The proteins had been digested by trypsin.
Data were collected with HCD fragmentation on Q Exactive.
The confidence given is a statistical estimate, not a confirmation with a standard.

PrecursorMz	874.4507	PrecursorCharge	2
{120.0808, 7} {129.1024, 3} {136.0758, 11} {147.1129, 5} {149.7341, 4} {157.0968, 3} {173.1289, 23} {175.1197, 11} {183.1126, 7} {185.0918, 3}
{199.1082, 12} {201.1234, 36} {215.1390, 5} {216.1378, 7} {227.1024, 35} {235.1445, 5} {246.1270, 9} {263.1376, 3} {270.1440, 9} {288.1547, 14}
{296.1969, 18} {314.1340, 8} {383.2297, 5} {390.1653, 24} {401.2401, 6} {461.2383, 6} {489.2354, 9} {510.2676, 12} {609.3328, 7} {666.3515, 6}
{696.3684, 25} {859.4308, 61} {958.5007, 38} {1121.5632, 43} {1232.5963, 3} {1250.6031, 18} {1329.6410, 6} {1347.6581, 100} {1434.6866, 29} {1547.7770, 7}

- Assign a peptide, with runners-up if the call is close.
  ISLSPEYVYSVSTFR, near certain

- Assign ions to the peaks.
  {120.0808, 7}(immonium F) {129.1024, 3}(none) {136.0758, 11}(immonium Y) {147.1129, 5}(none) {149.7341, 4}(none) {157.0968, 3}(int. SP-CO) {173.1289, 23}(a2) {175.1197, 11}(y1) {183.1126, 7}(b2-H2O) {185.0918, 3}(int. SP)
{199.1082, 12}(int. PE-CO) {201.1234, 36}(b2) {215.1390, 5}(none) {216.1378, 7}(none) {227.1024, 35}(int. PE) {235.1445, 5}(int. YV-CO) {246.1270, 9}(none) {263.1376, 3}(int. YV) {270.1440, 9}(int. SLS-H2O) {288.1547, 14}(int. SLS)
{296.1969, 18}(b3-H2O) {314.1340, 8}(int. SPE) {383.2297, 5}(b4-H2O) {390.1653, 24}(int. PEY) {401.2401, 6}(b4) {461.2383, 6}(none) {489.2354, 9}(int. PEYV) {510.2676, 12}(y4) {609.3328, 7}(y5) {666.3515, 6}(none)
{696.3684, 25}(y6) {859.4308, 61}(y7) {958.5007, 38}(y8) {1121.5632, 43}(y9) {1232.5963, 3}(y10-H2O) {1250.6031, 18}(y10) {1329.6410, 6}(y11-H2O) {1347.6581, 100}(y11) {1434.6866, 29}(y12) {1547.7770, 7}(y13)